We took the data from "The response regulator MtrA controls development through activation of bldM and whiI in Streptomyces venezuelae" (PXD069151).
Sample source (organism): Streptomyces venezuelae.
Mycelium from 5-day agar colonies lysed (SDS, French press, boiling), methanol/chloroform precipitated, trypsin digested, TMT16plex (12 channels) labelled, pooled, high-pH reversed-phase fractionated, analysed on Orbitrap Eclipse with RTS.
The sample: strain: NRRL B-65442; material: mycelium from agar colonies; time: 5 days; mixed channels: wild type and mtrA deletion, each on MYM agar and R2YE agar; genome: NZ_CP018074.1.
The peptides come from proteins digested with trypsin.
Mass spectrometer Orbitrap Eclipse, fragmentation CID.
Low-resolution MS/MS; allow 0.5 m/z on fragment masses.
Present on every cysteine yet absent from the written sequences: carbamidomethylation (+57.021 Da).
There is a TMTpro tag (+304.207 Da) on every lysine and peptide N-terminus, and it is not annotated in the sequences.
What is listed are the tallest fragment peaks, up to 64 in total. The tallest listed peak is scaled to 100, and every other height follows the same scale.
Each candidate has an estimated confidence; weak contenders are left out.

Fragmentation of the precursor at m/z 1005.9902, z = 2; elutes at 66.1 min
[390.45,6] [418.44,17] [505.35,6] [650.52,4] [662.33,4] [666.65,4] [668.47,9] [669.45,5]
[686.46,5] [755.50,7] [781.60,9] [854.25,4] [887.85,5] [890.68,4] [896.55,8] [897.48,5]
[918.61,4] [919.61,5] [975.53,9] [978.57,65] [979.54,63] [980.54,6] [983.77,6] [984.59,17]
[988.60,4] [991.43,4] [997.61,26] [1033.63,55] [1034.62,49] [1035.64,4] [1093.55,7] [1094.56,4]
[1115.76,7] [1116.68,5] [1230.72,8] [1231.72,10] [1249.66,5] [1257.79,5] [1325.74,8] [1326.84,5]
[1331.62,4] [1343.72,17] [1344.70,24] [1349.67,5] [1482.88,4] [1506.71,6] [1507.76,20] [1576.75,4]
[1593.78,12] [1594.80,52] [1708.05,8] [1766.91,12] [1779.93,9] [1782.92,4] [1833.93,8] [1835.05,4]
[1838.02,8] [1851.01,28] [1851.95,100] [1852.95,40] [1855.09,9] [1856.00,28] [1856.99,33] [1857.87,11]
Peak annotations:
mz,ion
390.45,a1
418.44,b1
505.35,b2
650.52,b3-H2O
662.33,y5
668.47,b3
669.45,b3 M+1
755.50,b4
890.68,a5
918.61,b5
978.57,y9
1033.63,b6
1093.55,y10
1094.56,y10 M+1
1230.72,b9-H2O
1231.72,b9-NH3
1325.74,y12-H2O
1326.84,y12-H2O M+1
1331.62,b10-H2O
1343.72,y12
1349.67,b10
1506.71,y13
1507.76,a11
1576.75,y14-NH3
1593.78,y14
Suggested sequence: LSYSYDGGTTWTEAR
Estimated confidence: 99%
Next best: none found
Modified residues: only the fixed ones | Molecular formula: C83[13C]7H132N20[15N]2O30 | Theoretical neutral mass: 2009.9655 Da | Share of listed intensity explained: 32% | Backbone bonds with an ion: 7 of 14 | Protein match: Peptidase (DEJ46_08700, A0A5P2AMV2) | Species: Streptomyces venezuelae